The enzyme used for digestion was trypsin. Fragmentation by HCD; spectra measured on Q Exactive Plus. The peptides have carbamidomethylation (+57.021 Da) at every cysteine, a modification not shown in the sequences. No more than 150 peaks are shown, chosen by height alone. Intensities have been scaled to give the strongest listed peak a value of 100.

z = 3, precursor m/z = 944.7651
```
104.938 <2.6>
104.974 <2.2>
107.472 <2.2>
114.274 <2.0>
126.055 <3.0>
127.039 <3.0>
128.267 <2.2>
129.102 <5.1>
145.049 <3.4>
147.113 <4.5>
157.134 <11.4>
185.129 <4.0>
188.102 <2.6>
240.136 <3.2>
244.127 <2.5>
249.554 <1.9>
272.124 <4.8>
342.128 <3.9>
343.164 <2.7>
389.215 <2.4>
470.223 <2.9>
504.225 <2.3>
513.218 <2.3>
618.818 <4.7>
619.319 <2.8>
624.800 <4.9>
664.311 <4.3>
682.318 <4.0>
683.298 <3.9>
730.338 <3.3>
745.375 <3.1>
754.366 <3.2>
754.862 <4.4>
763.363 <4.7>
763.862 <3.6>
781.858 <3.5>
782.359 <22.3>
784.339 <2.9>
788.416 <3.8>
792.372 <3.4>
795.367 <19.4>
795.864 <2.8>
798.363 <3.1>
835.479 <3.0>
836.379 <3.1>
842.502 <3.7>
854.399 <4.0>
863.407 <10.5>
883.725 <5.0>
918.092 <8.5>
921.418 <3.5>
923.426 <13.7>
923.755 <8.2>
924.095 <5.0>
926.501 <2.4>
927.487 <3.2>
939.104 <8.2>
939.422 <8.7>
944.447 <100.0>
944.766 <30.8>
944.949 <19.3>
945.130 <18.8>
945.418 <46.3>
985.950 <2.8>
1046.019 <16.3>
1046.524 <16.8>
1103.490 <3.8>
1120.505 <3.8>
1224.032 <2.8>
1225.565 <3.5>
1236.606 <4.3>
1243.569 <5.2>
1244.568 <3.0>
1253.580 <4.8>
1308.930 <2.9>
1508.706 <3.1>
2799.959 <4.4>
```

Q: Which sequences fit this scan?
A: AINSCHTSSLATPEDKEQAQQM(ox)NQK (prob. 99%)

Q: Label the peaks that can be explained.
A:
mz,ion
129.102,y1-H2O
147.113,y1
157.134,a2
185.129,b2
342.128,int. PED
389.215,y3
470.223,int. PEDK
624.800,y10^2+
664.311,y5
682.318,y11^2+
683.298,b6
763.363,y13-CH4SO^2+
763.862,y13-CH4SO^2+ iso1
784.339,b7
792.372,y6
795.367,y13^2+
795.864,y13^2+ iso1
863.407,y7
921.418,b17^2+
939.104,prec-NH3^3+
944.766,prec^3+
1103.490,y9-NH3
1120.505,y9
1224.032,y21^2+
1225.565,b12-H2O
1243.569,b12
1244.568,b12 iso1